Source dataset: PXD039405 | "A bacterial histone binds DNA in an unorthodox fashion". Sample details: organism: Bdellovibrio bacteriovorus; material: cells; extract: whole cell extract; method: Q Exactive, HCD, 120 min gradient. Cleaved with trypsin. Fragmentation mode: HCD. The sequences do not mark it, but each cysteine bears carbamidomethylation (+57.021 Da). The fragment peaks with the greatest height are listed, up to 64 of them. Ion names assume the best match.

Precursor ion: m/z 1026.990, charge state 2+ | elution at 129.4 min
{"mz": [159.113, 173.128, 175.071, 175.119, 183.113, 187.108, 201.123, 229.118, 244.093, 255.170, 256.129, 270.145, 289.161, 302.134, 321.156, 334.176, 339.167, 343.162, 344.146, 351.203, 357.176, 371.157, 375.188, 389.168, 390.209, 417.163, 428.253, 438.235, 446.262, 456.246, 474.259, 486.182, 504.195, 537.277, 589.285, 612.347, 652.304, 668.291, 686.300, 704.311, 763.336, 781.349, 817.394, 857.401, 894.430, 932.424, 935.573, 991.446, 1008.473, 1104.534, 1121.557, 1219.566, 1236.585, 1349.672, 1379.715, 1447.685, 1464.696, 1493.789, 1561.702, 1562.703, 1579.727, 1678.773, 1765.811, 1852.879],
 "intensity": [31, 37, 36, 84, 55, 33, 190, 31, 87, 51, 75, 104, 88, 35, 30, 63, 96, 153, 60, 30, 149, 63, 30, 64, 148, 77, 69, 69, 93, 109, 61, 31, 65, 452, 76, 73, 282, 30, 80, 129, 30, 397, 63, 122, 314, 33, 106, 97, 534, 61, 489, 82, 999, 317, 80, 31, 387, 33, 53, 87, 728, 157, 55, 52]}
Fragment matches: 175.119 = y1 +R | 289.161 = y2 +N | 390.209 = y3 +T | 537.277 = y4 +F | 652.304 = y5 +D | 781.349 = y6 +E | 894.430 = y7 +L | 1008.473 = y8 +N | 1121.557 = y9 +L | 1236.585 = y10 +D | 1349.672 = y11 +I | 1464.696 = y12 +D | 1579.727 = y13 +D | 1678.773 = y14 +V | 1765.811 = y15 +S | 1852.879 = y16 +S | 201.123 = b2 +LS | 375.188 = b4 +SS | 474.259 = b5 +V | 589.285 = b6 +D | 704.311 = b7 +D | 817.394 = b8 +I | 932.424 = b9 +D | 763.336 = y6-18 | 991.446 = y8-17 | 1104.534 = y9-17 | 1219.566 = y10-17 | 1447.685 = y12-17 | 1561.702 = y13-18 | 1562.703 = y13-17 | 183.113 = b2-18 | 270.145 = b3-18 | 357.176 = b4-18 | 456.246 = b5-18 | 686.300 = b7-18 | 173.128 = a2 | 446.262 = a5 | 159.113 = internal-SV-28 | 175.071 = internal-SS | 187.108 = internal-SV | 229.118 = internal-DI | 302.134 = internal-SVD | 343.162 = internal-DLN | 344.146 = internal-DDI | 389.168 = internal-SSVD | 417.163 = internal-SVDD
Match: LSSSVDDIDLNLEDFTNR, 0.99
Monoisotopic mass: 2051.9647 Da
Share of listed intensity explained: 87%
Backbone bonds with an ion: 16 of 17
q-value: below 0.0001
Protein: Methionine--tRNA ligase (metG, Q6MMA3)
Observed mass: 2051.965 Da
Stretches of unproven order: L1-S2